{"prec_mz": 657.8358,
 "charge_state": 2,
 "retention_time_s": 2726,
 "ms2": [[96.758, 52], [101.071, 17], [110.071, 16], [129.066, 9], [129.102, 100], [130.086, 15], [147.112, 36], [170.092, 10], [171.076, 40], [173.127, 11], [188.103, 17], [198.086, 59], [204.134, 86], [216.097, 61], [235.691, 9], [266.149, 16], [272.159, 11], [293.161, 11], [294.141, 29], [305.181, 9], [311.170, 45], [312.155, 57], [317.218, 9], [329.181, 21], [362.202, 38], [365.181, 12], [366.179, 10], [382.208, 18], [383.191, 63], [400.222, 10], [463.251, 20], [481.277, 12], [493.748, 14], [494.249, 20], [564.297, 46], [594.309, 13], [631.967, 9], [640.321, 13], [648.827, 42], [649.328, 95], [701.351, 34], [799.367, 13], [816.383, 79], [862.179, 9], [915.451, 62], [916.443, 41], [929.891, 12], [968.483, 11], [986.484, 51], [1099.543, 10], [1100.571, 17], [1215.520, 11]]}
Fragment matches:
- y1 +K, 147.112
- y2 +G, 204.134
- y3 +T, 305.181
- y4 +G, 362.202
- y5 +T, 463.251
- y6 +T, 564.297
- y7 +H, 701.351
- y8 +D, 816.383
- y9 +V, 915.451
- y10 +A, 986.484
- y10²⁺, 493.748
- b2 +QS, 216.097
- b3 +L, 329.181
- b4 +A, 400.222
- y1-H2O, 129.102
- y1-NH3, 130.086
- y10-H2O, 968.483
- b2-H2O, 198.086
- b3-H2O, 311.170
- b3-NH3, 312.155
- b4-H2O, 382.208
- b4-NH3, 383.191
- b5-H2O, 481.277
- a1, 101.071
- a2, 188.103
- prec-H2O²⁺, 648.827
- prec-NH3²⁺, 649.328
- int. SLA, 272.159
- Imm-H, 110.071
Matches:
- QSLAVDHTTGTGK: 99%
PTMs: none
Calculated mass: 1313.6575 Da
Mass error: -0.4 ppm
Share of listed intensity explained: 75%
Backbone bonds with an ion: 11 of 12
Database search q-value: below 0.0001
Protein: MAM domain-containing protein (TRIADDRAFT_59475, B3S5U1)
Position in protein: 2778-2790

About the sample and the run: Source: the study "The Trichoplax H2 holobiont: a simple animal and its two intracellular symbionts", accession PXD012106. The sample comes from Trichoplax sp. H2. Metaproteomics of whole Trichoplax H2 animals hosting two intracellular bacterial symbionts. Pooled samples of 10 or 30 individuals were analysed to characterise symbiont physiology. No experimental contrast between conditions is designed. FASP digestion of pooled Trichoplax (10 or 30 animals), 0.8-3 ug peptide, nanoLC 75 cm C18 column with 460 min gradient, Q Exactive Plus. Sample conditions: material: whole animals. The protein sample was treated with trypsin for digestion. Fragmentation by HCD.